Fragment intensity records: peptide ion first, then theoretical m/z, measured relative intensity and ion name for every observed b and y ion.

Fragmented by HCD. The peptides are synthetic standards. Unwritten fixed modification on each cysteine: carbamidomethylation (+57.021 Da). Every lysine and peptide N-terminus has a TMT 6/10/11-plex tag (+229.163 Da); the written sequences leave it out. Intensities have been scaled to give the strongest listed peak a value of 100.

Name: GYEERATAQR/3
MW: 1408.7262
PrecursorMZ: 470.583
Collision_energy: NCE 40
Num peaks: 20
175.119 100 y1
287.192 31 b1
303.178 14 y2
351.704 31 y6^2
374.215 33 y3
416.225 66 y7^2
432.724 22 b5^2
450.255 70 b2
468.243 6 b6^2
475.262 49 y4
480.746 5 y8^2
518.767 29 b7^2
546.299 79 y5
554.285 18 b8^2
562.278 6 y9^2
579.298 82 b3
618.315 27 b9^2
708.340 27 b4
1036.526 2 b7
1107.563 3 b8

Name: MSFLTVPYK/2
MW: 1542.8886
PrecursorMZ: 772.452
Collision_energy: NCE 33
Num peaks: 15
361.211 23 b1
376.276 23 y1
448.243 15 b2
539.339 3 y2
595.311 18 b3
636.392 100 y3
708.395 17 b4
735.460 13 y4
809.443 24 b5
836.508 12 y5
908.511 20 b6
949.592 5 y6
1096.660 2 y7
1168.627 1 b8
1183.692 4 y8

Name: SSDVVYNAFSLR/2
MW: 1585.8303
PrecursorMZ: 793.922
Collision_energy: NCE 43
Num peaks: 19
175.119 60 y1
288.203 10 y2
317.202 15 b1
375.235 7 y3
404.234 8 b2
519.261 100 b3
522.303 6 y4
593.341 6 y5
618.330 54 b4
707.383 4 y6
717.398 49 b5
870.447 5 y7
880.461 11 b6
969.515 3 y8
994.504 8 b7
1065.541 3 b8
1068.584 11 y9
1183.611 1 y10
1412.726 2 b11

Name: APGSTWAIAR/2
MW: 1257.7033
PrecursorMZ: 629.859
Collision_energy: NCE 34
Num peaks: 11
175.119 43 y1
246.156 6 y2
301.207 100 b1
542.314 4 b4
616.357 4 y5
643.361 15 b5
829.441 7 b6
900.478 27 b7
958.510 92 y9
1013.562 8 b8
1084.599 11 b9

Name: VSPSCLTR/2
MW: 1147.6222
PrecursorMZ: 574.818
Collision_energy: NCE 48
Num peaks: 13
175.119 100 y1
276.167 11 y2
329.239 48 b1
389.251 8 y3
416.271 60 b2
513.323 1 b3
549.281 4 y4
600.355 22 b4
636.313 3 y5
733.366 14 y6
760.386 13 b5
820.398 9 y7
873.470 1 b6

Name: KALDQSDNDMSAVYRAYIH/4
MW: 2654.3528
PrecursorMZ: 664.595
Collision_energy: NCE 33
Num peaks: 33
156.077 100 y1
269.161 6 y2
294.218 2 b1^2
329.736 3 b2^2
386.278 6 b3^2
411.716 1 y6^2
443.792 36 b4^2
461.251 2 y7^2
496.769 2 y8^2
507.821 9 b5^2
540.285 2 y9^2
551.337 6 b6^2
587.428 2 b1
605.805 3 y10^2
608.851 17 b7^2
659.362 5 y5
665.872 7 b8^2
718.374 7 b15^3
723.385 41 b9^2
742.053 9 b16^3
788.906 5 b10^2
796.407 28 b17^3
822.426 7 y6
832.422 4 b11^2
834.102 14 b18^3
867.940 3 b12^2
886.576 2 b4
917.474 1 b13^2
921.494 4 y7
992.531 4 y8
1079.563 6 y9
1194.107 3 b17^2
1210.604 1 y10

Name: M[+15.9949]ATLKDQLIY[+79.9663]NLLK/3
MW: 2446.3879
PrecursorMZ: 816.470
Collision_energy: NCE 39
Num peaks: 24
376.276 100 y1
377.206 12 b1
448.243 5 b2
489.360 56 y2
510.320 7 b5^2
549.290 5 b3
567.833 57 b6^2
602.444 22 y3
631.863 29 b7^2
662.374 2 b4
688.405 31 b8^2
716.487 27 y4
744.947 21 b9^2
866.461 5 b10^2
893.518 5 y10^2
923.483 8 b11^2
950.060 9 y11^2
959.516 24 y5
980.025 5 b12^2
1000.583 6 y12^2
1036.102 11 y13^2
1072.600 14 y6
1185.685 7 y7
1428.770 3 y9

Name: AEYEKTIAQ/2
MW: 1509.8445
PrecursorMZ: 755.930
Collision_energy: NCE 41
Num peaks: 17
147.076 8 y1
218.114 7 y2
301.207 35 b1
331.198 1 y3
430.250 68 b2
540.310 45 b5^2
590.834 100 b6^2
593.313 33 b3
647.376 47 b7^2
682.895 29 b8^2
722.356 57 b4
789.503 18 y5
918.546 8 y6
1079.614 4 b5
1081.609 10 y7
1180.661 5 b6
1210.652 13 y8

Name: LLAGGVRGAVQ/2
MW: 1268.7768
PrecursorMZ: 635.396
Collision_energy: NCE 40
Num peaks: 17
147.076 47 y1
246.145 19 y2
343.254 100 b1
448.798 20 b7^2
456.338 47 b2
477.308 6 b8^2
512.827 24 b9^2
527.375 25 b3
530.305 4 y5
562.361 18 b10^2
584.397 11 b4
641.418 53 b5
686.394 9 y7
740.487 26 b6
743.416 24 y8
814.453 51 y9
927.537 71 y10

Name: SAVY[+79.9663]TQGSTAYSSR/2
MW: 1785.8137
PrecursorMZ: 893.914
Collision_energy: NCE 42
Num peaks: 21
175.119 58 y1
262.151 21 y2
317.202 78 b1
349.183 25 y3
388.239 100 b2
487.308 81 b3
512.246 19 y4
583.283 21 y5
684.331 10 y6
730.337 32 b4
771.363 10 y7
828.385 21 y8
831.385 11 b5
956.443 12 y9
959.444 9 b6
1016.465 9 b7
1057.491 16 y10
1300.521 4 y11
1399.589 3 y12
1470.626 3 y13
1612.709 2 b13

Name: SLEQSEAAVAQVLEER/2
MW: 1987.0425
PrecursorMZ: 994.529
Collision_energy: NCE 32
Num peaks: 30
175.119 77 y1
304.162 85 y2
317.202 69 b1
430.286 53 b2
433.204 15 y3
546.288 27 y4
559.329 100 b3
645.357 19 y5
687.387 60 b4
773.415 20 y6
774.419 33 b5
844.452 52 y7
903.462 62 b6
943.521 31 y8
974.499 51 b7
1014.558 34 y9
1045.536 79 b8
1085.595 58 y10
1144.605 62 b9
1214.638 26 y11
1215.642 41 b10
1301.670 53 y12
1343.700 21 b11
1429.728 46 y13
1442.769 19 b12
1555.853 10 b13
1558.771 37 y14
1671.855 22 y15
1684.896 13 b14
1813.938 14 b15

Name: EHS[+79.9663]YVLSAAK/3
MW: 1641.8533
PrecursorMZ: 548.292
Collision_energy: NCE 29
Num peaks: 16
259.679 1 y3^2
332.139 10 b3^2
359.213 2 b1
359.737 3 y5^2
376.276 36 y1
413.670 28 b4^2
447.313 61 y2
463.205 75 b5^2
496.272 7 b2
518.350 49 y3
519.747 13 b6^2
563.263 6 b7^2
605.382 100 y4
718.466 47 y5
817.534 4 y6
925.402 11 b5

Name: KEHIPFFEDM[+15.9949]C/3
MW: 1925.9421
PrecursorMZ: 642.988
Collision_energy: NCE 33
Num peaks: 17
179.048 43 y1
326.084 16 y2
358.739 9 b2^2
427.268 60 b3^2
441.111 5 y3
483.810 100 b4^2
532.337 9 b5^2
587.428 2 b1
605.871 35 b6^2
679.405 16 b7^2
716.471 2 b2
743.927 14 b8^2
801.440 38 b9^2
853.530 9 b3
874.958 3 b10^2
961.343 1 y7
966.614 12 b4